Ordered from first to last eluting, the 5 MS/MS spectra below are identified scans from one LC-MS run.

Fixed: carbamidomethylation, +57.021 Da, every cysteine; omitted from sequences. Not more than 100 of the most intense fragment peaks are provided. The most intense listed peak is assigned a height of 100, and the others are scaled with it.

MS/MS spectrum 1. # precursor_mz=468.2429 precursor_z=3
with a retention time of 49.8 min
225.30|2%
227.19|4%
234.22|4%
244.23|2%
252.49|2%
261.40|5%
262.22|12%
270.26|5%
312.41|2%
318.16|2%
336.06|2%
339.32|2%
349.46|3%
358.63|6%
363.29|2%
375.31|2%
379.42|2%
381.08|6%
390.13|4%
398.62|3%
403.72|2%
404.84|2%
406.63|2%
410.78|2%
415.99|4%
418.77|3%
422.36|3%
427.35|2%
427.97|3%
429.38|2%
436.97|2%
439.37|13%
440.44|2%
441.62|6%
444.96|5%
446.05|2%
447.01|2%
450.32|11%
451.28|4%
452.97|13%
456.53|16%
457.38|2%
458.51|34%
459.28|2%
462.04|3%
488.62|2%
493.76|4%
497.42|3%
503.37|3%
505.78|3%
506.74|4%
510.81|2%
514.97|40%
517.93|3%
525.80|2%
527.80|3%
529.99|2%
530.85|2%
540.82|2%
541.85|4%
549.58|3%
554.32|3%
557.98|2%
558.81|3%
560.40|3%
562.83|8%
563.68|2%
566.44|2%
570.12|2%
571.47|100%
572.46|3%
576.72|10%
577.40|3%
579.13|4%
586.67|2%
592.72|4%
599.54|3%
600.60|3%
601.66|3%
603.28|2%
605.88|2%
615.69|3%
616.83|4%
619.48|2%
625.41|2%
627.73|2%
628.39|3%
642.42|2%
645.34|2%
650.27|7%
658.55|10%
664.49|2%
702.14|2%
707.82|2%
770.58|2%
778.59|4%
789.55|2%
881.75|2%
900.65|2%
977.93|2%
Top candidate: FGGLQNKAPPMDK
Probability: 0.98
Peak annotations:
234.22 a3
262.22 y2 or b3
503.37 b5
514.97 y9++
571.47 y10++ or b11++
658.55 y6
900.65 y8

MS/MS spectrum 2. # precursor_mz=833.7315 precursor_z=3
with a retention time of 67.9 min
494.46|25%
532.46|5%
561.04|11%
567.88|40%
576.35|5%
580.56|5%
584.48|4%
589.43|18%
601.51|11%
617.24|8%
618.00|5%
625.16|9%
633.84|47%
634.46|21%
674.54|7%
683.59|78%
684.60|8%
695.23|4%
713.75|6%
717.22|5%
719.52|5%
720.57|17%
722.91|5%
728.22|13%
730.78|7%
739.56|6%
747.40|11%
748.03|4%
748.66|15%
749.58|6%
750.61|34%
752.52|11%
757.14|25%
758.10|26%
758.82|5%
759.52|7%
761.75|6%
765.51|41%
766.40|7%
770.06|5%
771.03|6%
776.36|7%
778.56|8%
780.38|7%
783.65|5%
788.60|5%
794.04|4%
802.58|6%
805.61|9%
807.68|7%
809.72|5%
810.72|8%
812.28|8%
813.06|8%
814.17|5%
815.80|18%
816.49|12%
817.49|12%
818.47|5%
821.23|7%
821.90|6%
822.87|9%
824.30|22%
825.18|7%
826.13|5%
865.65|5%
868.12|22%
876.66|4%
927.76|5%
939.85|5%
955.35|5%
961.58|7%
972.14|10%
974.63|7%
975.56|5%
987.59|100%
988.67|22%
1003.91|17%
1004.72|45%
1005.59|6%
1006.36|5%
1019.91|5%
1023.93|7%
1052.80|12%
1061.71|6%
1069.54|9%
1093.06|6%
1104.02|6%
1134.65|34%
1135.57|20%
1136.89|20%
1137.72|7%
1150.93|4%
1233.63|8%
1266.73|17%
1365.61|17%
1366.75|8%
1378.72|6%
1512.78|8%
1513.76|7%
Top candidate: GVGM(+15.99)GM(+15.99)TVPVSFAVFPNEDGSLQK
Probability: 0.90
Peak annotations:
494.46 y9++
532.46 y5
567.88 y10++
589.43 b12-H2O++
625.16 b13-H2O++
633.84 b13++
683.59 b14++
747.40 b8-H2O
757.14 b15++
765.51 b8
766.40 b8 M+1
770.06 y14++
776.36 y7
805.61 b16++
810.72 y15-H2O++
868.12 y16++
961.58 b10
987.59 y9
988.67 y9 M+1
1134.65 y10
1135.57 y10 M+1
1233.63 y11
1266.73 b13
1365.61 b14
1366.75 b14 M+1
1512.78 b15
1513.76 b15 M+1

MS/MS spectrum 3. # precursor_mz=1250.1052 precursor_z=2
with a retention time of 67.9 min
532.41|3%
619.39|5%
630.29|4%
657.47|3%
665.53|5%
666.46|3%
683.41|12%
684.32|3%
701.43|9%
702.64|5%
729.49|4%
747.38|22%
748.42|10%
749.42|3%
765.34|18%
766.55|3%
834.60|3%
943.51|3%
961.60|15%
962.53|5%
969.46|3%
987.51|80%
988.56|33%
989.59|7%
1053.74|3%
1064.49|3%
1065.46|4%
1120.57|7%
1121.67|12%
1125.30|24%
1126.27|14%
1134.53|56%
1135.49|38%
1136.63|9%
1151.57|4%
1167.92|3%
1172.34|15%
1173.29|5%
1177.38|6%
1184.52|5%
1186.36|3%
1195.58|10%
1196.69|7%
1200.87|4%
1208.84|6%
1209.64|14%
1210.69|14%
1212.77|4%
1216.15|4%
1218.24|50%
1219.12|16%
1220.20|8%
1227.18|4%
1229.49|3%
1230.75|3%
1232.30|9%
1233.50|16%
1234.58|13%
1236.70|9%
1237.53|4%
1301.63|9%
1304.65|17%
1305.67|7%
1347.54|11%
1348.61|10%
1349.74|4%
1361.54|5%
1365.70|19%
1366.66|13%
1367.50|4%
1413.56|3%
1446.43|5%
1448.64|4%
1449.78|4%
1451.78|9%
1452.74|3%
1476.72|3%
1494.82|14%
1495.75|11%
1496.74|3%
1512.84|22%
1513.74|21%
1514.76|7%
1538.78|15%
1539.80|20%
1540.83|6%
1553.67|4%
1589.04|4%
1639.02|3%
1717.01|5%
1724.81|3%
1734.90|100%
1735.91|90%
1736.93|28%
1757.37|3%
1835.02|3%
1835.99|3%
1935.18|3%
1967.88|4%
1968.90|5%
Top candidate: GVGM(+15.99)GM(+15.99)TVPVSFAVFPNEDGSLQK
Probability: 0.90
Peak annotations:
532.41 y5
630.29 y6-NH3
747.38 b8-H2O
748.42 b8-H2O M+1
765.34 b8
943.51 b10-H2O
961.60 b10
962.53 b10 M+1
969.46 y9-H2O
987.51 y9
988.56 y9 M+1
1134.53 y10
1135.49 y10 M+1
1172.34 y22++
1195.58 b12
1196.69 b12 M+1
1233.50 y11
1234.58 y11 M+1
1304.65 y12
1305.67 y12 M+1
1365.70 b14
1366.66 b14 M+1
1451.78 y13
1452.74 y13 M+1
1494.82 b15-H2O
1495.75 b15-H2O M+1
1512.84 b15
1513.74 b15 M+1
1538.78 y14
1734.90 y16
1735.91 y16 M+1
1835.02 b18-H2O
1967.88 b19
1968.90 b19 M+1

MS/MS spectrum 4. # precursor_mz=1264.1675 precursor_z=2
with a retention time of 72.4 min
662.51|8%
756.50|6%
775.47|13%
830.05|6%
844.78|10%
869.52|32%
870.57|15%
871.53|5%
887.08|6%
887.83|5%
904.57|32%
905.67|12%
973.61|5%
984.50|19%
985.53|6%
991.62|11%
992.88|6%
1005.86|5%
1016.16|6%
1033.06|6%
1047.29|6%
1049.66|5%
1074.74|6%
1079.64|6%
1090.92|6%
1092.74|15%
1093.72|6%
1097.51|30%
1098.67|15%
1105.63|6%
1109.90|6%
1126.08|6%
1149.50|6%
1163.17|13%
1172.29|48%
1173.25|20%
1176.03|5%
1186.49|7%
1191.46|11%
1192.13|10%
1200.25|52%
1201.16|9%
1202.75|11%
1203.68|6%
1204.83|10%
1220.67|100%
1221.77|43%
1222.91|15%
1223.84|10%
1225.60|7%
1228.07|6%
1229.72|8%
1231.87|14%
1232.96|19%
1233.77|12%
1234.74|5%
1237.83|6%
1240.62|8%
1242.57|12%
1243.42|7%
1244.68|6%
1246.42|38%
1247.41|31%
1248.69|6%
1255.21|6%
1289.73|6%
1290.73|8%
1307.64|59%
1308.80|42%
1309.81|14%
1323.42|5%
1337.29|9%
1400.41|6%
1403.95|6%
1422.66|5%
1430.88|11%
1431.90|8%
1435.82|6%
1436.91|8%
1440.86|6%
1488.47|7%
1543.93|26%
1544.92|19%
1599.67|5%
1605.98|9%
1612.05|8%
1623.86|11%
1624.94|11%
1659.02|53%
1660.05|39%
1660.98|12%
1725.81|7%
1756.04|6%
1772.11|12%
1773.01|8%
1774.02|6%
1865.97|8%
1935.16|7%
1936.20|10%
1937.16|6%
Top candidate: RIQTYLESTKPIIDLYEEMGK
Probability: 0.90
Peak annotations:
662.51 b5
756.50 y6
775.47 b6
869.52 y7
870.57 y7 M+1
904.57 b7
905.67 b7 M+1
973.61 b8-H2O
984.50 y8
985.53 y8 M+1
991.62 b8
1074.74 b9-H2O
1079.64 y9-H2O
1092.74 b9
1093.72 b9 M+1
1097.51 y9
1098.67 y9 M+1
1191.46 b20++
1202.75 b10-H2O
1220.67 b10
1221.77 b10 M+1
1255.21 p-H2O++
1290.73 y11-NH3
1307.64 y11
1308.80 y11 M+1
1430.88 b12
1431.90 b12 M+1
1435.82 y12
1543.93 b13
1544.92 b13 M+1
1605.98 y14-H2O
1623.86 y14
1624.94 y14 M+1
1659.02 b14
1660.05 b14 M+1
1772.11 b15
1773.01 b15 M+1
1865.97 y16
1935.16 b16
1936.20 b16 M+1

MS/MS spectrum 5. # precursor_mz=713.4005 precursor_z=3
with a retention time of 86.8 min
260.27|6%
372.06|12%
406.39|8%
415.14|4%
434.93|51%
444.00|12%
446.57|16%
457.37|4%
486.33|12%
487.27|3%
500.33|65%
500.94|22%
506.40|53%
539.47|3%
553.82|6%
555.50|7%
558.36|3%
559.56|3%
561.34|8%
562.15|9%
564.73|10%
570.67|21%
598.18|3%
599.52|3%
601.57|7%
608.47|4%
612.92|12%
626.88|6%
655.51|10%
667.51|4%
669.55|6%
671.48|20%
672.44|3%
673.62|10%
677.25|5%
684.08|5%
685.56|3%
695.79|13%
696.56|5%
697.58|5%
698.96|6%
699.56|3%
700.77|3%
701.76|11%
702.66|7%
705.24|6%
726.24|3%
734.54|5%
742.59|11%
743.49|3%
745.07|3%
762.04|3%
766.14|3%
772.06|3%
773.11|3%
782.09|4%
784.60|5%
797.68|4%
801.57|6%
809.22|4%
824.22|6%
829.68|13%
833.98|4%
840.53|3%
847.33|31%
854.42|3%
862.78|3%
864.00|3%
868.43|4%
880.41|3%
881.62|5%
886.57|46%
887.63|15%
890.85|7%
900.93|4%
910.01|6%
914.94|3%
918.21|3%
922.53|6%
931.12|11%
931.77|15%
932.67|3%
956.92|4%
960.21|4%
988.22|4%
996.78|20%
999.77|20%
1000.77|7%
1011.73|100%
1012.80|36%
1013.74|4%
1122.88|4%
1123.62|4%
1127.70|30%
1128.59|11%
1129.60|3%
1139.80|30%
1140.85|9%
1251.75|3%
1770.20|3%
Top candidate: NLTDEKANLIASALAQIPQK
Probability: 0.95
Peak annotations:
372.06 y3
434.93 y8++
444.00 b8++
500.33 b9++
570.67 y11++
667.51 y6-NH3
671.48 b13++
684.08 y13++
797.68 y7
886.57 b8
887.63 b8 M+1
996.78 b19++
999.77 b9
1000.77 b9 M+1
1139.80 y11
1140.85 y11 M+1

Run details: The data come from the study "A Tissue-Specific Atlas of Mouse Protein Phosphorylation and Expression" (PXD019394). Source species: Mus musculus. The sample: run type: fraction series; material: brain; extract: whole proteome, in-gel tryptic digest; fraction: 11. The proteins had been digested by trypsin. Setup: LTQ Orbitrap, CID. MS2 resolution: low (0.5 m/z tolerance).